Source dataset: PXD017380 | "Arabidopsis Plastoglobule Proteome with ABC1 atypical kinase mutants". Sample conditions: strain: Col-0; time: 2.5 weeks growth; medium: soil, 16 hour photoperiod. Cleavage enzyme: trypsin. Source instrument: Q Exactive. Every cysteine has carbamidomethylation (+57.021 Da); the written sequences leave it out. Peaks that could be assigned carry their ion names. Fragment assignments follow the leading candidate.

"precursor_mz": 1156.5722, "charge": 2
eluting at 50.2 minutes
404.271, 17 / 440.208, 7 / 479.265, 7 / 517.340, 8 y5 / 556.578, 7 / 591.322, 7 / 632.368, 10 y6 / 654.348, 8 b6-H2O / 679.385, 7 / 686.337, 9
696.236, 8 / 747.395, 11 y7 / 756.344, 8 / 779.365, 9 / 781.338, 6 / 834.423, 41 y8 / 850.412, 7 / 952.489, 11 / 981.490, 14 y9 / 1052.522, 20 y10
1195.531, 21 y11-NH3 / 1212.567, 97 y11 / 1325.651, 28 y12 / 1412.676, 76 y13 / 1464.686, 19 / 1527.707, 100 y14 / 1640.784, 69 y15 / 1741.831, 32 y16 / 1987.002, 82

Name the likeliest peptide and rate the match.
TLIENTLDSICAFSDDIISGK - 0.99

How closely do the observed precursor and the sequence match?
We calculate m/z 1156.5699, so the error is +1.9 ppm.

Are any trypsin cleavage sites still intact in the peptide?
Missed sites: 0.

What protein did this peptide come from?
Glucose-6-phosphate isomerase 1, chloroplastic (PGI1, Q8H103), residues 153 to 173; number of other genes with the same peptide: 2.